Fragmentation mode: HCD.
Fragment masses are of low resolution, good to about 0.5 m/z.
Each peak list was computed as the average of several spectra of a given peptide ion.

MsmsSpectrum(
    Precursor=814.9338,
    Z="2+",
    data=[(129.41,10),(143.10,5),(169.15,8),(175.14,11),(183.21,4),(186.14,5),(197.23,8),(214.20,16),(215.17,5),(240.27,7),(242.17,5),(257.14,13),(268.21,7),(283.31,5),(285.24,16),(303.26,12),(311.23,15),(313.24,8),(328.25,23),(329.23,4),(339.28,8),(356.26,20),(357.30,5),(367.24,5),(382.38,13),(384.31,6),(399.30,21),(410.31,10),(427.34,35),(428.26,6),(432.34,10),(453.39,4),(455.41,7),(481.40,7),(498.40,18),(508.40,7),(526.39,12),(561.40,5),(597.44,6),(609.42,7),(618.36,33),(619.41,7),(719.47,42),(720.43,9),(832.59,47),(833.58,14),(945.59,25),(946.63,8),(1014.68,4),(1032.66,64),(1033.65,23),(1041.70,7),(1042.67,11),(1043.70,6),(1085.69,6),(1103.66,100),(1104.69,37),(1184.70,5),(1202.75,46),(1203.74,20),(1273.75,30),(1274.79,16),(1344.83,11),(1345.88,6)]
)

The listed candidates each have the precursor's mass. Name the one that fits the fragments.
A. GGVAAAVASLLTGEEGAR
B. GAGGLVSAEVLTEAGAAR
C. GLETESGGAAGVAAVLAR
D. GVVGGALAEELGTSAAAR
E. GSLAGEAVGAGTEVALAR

Answer A: GGVAAAVASLLTGEEGAR.

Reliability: secure
Peak annotations: 175.14: y1 +R | 303.26: y3 +GA | 432.34: y4 +E | 561.40: y5 +E | 618.36: y6 +G | 719.47: y7 +T | 832.59: y8 +L | 945.59: y9 +L | 1032.66: y10 +S | 1103.66: y11 +A | 1202.75: y12 +V | 1273.75: y13 +A | 1344.83: y14 +A | 214.20: b3 +GGV | 285.24: b4 +A | 356.26: b5 +A | 427.34: b6 +A | 526.39: b7 +V | 597.44: b8 +A | 1014.68: y10-H2O | 1085.69: y11-H2O | 1184.70: y12-H2O | 268.21: b4-NH3 | 339.28: b5-NH3 | 410.31: b6-NH3 | 508.40: b7-H2O | 186.14: a3 | 328.25: a5 | 399.30: a6 | 498.40: a7 | 357.30: b5 isotope | 428.26: b6 isotope | 619.41: y6 isotope | 720.43: y7 isotope | 833.58: y8 isotope | 946.63: y9 isotope | 1033.65: y10 isotope | 1104.69: y11 isotope | 1203.74: y12 isotope | 1274.79: y13 isotope | 1345.88: y14 isotope